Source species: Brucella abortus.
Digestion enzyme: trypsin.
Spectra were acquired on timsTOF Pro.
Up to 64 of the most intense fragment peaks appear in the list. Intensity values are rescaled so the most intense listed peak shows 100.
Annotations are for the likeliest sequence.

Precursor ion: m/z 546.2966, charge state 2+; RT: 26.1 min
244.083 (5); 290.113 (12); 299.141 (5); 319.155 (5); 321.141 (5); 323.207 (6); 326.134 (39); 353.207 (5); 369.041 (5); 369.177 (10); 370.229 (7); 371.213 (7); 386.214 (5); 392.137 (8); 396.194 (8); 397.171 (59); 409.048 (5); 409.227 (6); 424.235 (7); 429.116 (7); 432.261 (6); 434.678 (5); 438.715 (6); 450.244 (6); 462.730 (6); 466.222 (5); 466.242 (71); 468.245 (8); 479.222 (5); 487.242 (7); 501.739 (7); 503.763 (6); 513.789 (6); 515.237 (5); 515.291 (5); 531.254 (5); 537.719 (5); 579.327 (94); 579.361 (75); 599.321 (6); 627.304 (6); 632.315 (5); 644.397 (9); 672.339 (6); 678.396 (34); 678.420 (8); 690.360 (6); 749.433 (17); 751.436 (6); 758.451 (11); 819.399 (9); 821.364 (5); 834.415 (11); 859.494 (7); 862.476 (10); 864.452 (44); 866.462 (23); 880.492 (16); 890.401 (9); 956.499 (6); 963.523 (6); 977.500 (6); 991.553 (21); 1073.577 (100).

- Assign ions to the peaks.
  466.242: y4
579.327: y5
678.396: y6
749.433: y7
864.452: y8
963.523: y9
326.134: b3-NH3
397.171: b4-NH3

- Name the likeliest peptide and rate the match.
  QVDAVIGAYR
Conf.: 0.99

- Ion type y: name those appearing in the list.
  y4, y5, y6, y7, y8 and y9.

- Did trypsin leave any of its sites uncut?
  No site was missed.

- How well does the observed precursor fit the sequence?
  The calculated m/z comes out at 546.2958, for an error of +1.4 ppm.